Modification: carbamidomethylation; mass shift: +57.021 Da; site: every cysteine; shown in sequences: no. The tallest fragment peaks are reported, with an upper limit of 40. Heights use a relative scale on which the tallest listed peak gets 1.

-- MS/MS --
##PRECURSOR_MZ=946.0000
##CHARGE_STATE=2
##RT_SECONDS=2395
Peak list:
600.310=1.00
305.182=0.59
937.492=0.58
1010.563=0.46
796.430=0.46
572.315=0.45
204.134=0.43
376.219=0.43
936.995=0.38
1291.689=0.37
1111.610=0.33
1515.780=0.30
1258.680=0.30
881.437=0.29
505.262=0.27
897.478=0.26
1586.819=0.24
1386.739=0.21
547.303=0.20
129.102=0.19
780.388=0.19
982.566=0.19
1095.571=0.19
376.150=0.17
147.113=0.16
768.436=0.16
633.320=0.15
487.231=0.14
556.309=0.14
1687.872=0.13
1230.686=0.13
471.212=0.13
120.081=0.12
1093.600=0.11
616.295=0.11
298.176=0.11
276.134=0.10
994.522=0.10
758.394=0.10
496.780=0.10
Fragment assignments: 147.113: y1 | 204.134: y2 | 305.182: y3 | 376.219: y4 | 505.262: y5 | 633.320: y6 | 780.388: y7 | 881.437: y8 | 994.522: y9 | 1095.571: y10 | 1291.689: y12 | 487.231: b5 | 600.310: b6 | 796.430: b8 | 897.478: b9 | 1010.563: b10 | 1111.610: b11 | 556.309: b11^2 | 1258.680: b12 | 1386.739: b13 | 1515.780: b14 | 758.394: b14^2 | 1586.819: b15 | 1687.872: b16 | 129.102: y1-18 | 616.295: y6-17 | 496.780: b10-18^2 | 1093.600: b11-18 | 547.303: b11-18^2 | 572.315: a6 | 768.436: a8 | 982.566: a10 | 1230.686: a12 | 936.995: precursor-18^2 | 937.492: precursor-17^2 | 276.134: internal FQ | 298.176: internal SIP | 120.081: immonium F
Putative peptide: REGGSIPVTLTFQEATGK, 99%
PTMs: none; Calculated monoisotopic mass: 1889.9847 Da; Error: +0.4 ppm; Explained intensity: 97%; Bond coverage: 12 of 17; Protein match: Cytosolic non-specific dipeptidase (CNDP2, Q96KP4); Location: 413-430; Organism: Homo sapiens; Observed mass: 1889.985 Da

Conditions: Source species: Homo sapiens. Fragmentation: HCD.